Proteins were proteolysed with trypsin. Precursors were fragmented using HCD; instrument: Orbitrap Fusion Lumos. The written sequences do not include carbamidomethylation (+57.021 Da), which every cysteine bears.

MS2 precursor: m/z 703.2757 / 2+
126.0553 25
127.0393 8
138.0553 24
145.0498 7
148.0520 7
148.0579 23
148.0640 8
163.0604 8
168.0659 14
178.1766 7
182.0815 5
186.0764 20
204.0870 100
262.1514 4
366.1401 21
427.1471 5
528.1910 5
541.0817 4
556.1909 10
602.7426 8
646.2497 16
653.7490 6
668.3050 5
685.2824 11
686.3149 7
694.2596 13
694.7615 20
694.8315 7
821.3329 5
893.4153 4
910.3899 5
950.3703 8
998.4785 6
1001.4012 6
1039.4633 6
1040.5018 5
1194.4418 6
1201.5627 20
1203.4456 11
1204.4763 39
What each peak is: y2 = 262.1514 | y7 = 821.3329 | y8 = 950.3703 | y10 = 1194.4418 | y11^2 = 646.2497 | precursor-17^2 = 694.7615
Best match: NPDEEEDDAESR, good, 85% or none of these, speculative, 15%
Mass error: +6.5 ppm; Cleavages seen: 5 of 11; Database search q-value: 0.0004; Precursor neutral mass: 1404.537 Da; Peptide ends: one end was not made by the enzyme; Order not shown by the fragments: D3-E4, E6-E10, S11-R12